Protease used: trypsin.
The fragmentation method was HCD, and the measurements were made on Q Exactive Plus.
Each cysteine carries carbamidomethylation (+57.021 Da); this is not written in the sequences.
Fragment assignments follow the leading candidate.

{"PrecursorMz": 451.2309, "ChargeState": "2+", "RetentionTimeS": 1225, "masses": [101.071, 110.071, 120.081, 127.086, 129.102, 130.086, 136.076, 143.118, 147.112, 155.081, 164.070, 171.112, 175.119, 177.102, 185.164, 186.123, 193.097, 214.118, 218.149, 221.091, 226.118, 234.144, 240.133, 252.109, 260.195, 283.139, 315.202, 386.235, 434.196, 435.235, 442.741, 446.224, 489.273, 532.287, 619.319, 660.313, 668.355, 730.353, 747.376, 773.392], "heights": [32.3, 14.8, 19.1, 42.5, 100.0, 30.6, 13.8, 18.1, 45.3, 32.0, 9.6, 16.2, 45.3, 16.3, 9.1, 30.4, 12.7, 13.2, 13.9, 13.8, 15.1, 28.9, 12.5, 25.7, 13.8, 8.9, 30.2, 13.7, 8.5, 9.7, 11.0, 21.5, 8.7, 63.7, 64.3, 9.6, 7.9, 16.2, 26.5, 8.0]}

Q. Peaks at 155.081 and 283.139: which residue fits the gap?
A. Here the gap is 128.058, a match for glutamine (Q) with its residue mass of 128.059.

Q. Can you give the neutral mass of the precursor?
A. In daltons, 900.447, from (m/z − 1.00728) × 2.

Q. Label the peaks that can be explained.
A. [(175.12, "y_1+"), (435.24, "y_3+"), (532.29, "y_4+"), (619.32, "y_5+"), (747.38, "y_6+"), (155.08, "b_2+"), (283.14, "b_3+"), (730.35, "y_6-NH3+"), (127.09, "a_2+"), (101.07, "immonium Q"), (136.08, "immonium Y")]

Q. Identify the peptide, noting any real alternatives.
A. {"GPQSPPYR": "99%"}

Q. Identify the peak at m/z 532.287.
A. mz=532.287; ion=y_4+; description=the last 4 residues (PPYR), charge 1+

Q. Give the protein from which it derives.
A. Uncharacterized protein (AXG93_1504s1150, A0A176VQR1), residues 591 to 598; the same sequence is also encoded elsewhere (other genes: 1).